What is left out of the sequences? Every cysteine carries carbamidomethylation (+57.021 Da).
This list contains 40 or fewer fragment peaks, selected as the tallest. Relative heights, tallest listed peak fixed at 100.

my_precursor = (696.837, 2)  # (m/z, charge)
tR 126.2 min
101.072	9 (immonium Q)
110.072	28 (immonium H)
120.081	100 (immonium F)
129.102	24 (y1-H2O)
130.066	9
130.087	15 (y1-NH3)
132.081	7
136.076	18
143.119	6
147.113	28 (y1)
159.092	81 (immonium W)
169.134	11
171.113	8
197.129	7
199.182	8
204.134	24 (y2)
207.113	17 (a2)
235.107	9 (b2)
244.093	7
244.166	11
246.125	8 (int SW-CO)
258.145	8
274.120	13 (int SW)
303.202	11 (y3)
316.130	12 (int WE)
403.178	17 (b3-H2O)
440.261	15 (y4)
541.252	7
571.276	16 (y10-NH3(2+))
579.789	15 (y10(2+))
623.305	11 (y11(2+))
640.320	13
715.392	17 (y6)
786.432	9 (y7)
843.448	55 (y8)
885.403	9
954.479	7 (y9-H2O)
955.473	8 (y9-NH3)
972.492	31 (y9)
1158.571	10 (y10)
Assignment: FSWEGAFQHVGK (near certain)
Modifications: none
Molecular formula: C66H89N17O17
Matched intensity: 82%
Backbone bonds with an ion: 10 of 11
Protein's organism: Homo sapiens
Precursor neutral mass: 1391.659 Da
Stretches of unproven order: F7-Q8

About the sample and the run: The specimen is from Homo sapiens. Fragmented using HCD.